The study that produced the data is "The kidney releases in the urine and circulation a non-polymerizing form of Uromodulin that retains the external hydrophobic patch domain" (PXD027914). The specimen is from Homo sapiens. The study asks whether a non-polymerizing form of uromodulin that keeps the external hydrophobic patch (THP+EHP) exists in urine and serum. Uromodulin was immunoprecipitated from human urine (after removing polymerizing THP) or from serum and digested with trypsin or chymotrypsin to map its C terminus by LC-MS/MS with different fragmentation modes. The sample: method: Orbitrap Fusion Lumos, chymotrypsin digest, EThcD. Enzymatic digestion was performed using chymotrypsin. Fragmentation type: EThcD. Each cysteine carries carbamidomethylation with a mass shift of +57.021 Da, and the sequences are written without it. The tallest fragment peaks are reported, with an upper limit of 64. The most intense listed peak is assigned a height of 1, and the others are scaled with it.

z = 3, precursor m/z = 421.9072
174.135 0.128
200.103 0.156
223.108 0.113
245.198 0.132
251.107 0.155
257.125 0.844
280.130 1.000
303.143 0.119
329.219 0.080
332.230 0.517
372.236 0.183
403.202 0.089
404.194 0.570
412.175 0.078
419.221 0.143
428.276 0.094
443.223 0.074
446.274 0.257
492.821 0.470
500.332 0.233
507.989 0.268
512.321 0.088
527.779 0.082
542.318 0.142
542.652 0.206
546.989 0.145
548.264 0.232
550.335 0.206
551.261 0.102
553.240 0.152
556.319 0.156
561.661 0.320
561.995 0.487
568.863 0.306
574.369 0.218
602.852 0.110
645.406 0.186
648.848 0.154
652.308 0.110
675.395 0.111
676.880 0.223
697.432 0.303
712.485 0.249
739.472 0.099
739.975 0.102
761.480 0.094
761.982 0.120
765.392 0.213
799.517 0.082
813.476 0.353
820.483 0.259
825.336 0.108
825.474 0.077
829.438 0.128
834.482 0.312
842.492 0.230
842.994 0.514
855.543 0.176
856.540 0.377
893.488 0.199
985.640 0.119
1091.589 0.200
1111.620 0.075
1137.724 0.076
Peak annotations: 553.240 = z5+, 652.308 = z6+, 765.392 = z7+, 893.488 = z8+, 1091.589 = z10+, 174.135 = c1+, 372.236 = c3+, 500.332 = c4+, 712.485 = c6+, 799.517 = c7+, 856.540 = c8+, 492.821 = c9++, 550.335 = c10++
Shortlist: {"RTPKIVSGKDY": "99%"}
Chemical formula: C56H94N16O17
Explained intensity: 20%
Bonds covered: 9 of 10
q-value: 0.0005
Species: Homo sapiens